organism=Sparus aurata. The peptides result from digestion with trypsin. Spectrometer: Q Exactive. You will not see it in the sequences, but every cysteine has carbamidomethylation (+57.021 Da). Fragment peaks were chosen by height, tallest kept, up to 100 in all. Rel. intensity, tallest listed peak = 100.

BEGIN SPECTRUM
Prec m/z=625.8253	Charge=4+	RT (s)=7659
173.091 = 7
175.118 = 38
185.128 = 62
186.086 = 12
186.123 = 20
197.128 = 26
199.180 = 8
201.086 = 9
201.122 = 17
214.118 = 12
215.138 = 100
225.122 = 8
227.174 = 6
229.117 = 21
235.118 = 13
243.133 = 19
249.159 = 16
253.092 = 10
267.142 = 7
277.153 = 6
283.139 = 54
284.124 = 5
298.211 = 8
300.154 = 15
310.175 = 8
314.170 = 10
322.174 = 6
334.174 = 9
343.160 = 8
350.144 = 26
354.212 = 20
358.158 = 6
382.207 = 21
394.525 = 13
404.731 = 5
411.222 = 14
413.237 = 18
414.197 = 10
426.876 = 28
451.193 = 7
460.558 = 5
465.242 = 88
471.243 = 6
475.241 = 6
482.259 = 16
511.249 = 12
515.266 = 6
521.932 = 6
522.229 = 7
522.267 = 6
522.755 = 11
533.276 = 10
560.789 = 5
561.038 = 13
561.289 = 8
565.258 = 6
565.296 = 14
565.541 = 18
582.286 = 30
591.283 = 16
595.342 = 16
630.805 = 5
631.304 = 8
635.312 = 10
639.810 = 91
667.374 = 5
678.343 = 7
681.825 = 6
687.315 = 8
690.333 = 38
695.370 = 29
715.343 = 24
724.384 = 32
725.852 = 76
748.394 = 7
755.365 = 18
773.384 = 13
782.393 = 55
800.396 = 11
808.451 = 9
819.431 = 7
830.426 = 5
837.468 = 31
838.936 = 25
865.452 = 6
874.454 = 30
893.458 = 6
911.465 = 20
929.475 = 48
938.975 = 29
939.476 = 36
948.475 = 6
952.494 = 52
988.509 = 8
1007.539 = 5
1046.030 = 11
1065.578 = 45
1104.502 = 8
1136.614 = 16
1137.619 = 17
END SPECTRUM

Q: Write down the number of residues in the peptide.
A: It contains 23 residues.

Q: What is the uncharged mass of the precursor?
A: 2499.272 Da. Working: subtract the proton mass 1.00728 from the m/z, then multiply by 4.

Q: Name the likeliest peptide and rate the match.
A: ELPANVEALLATPHDPLADRSDR
Reliability: secure

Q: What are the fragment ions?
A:
mz,ion
175.12,y1 +R
533.28,y4 +RSD
267.14,y4++
929.48,y8
465.24,y8++
522.76,y9++ +D
591.28,y10++ +H
394.53,y10+++
639.81,y11++ +P
426.88,y11+++
690.33,y12++ +T
460.56,y12+++
725.85,y13++ +A
782.39,y14++ +L
521.93,y14+++
838.94,y15++ +L
874.45,y16++ +A
938.98,y17++ +E
988.51,y18++ +V
243.13,b2 +EL
411.22,b4 +PA
515.27,y4-H2O
911.47,y8-H2O
630.81,y11-H2O++
681.83,y12-NH3++
773.38,y14-H2O++
830.43,y15-NH3++
865.45,y16-H2O++
225.12,b2-H2O
322.17,b3-H2O
215.14,a2
173.09,int(AT)
185.13,int(AL)
186.09,int(AN)
186.12,int(NV-CO)
199.18,int(LL-CO)
201.09,int(EA)
201.12,int(VE-CO)
214.12,int(NV)
227.17,int(LL)
229.12,int(VE)
235.12,int(PH)
253.09,int(HD)
283.14,int(PAN)
298.21,int(ALL)
300.15,int(VEA)
314.17,int(EAL)
343.16,int(NVE)
350.14,int(PHD)
382.21,int(PANV)
413.24,int(VEAL)
414.20,int(ANVE)
451.19,int(TPHD)
511.25,int(PANVE)
582.29,int(PANVEA)
522.27,y14+++ isotope
631.30,y11-H2O++ isotope
939.48,y17++ isotope

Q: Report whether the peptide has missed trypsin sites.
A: 1, after R20.

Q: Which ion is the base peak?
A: Peak at m/z 215.138, assigned a2: the first 2 residues (EL), charge 1+, minus CO.

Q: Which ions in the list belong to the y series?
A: y1, y4, y8, y9, y10, y11, y12, y13, y14, y15, y16, y17 and y18.